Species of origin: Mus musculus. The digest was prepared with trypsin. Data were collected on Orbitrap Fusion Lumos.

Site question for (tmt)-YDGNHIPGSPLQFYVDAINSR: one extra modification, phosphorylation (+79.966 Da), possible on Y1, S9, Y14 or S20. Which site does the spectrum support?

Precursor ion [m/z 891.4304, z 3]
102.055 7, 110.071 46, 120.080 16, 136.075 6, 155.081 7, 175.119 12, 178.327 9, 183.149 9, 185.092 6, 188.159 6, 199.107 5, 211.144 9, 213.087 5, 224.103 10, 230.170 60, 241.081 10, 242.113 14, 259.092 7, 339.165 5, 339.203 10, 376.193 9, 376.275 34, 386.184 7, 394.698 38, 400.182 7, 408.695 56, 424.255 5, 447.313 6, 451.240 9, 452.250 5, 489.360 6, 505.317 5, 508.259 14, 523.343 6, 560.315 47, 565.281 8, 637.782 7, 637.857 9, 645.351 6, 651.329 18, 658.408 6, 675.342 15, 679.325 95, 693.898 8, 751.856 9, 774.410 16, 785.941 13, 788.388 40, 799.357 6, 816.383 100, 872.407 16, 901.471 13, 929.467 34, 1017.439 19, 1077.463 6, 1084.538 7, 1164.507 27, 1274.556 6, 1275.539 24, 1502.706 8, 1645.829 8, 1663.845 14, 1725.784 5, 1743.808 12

Judged by y12²⁺ at 751.856, y8 at 1017.439 and y9 at 1164.507, the fit is to Y14 and not to S9. Y14 accounts for y5 at 560.315, y6 at 675.342 and y7 at 774.410, which S20 cannot do. b5²⁺ at 408.695, b4 at 679.325 and b5 at 816.383 can be matched with the modification on Y14, but not with it on Y1. Y14 bears the modification, and the peptide is (tmt)-YDGNHIPGSPLQFY(ph)VDAINSR.

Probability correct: 0.99
Annotation: 110.071 is immonium H, 120.080 is immonium F, 136.075 is immonium Y, 155.081 is PG internal, 175.119 is y1, 183.149 is IP-CO internal, 185.092 is SP internal, 211.144 is IP internal, 224.103 is PGS-H2O internal, 230.170 is intact tag, 242.113 is PGS internal, 339.165 is PGSP internal, 339.203 is PLQ internal, 376.193 is y3, 400.182 is b5-NH3²⁺, 408.695 is b5²⁺, 452.250 is PGSPL internal, 508.259 is b2, 560.315 is y5, 565.281 is b3, 637.782 is y10-H2O²⁺, 651.329 is a4, 675.342 is y6, 679.325 is b4, 751.856 is y12²⁺, 774.410 is y7, 788.388 is a5, 799.357 is b5-NH3, 816.383 is b5, 872.407 is y15²⁺, 901.471 is a6, 929.467 is b6, 1017.439 is y8, 1164.507 is y9, 1274.556 is y10-H2O, 1275.539 is y10-NH3, 1502.706 is y12, 1725.784 is y15-H2O, 1743.808 is y15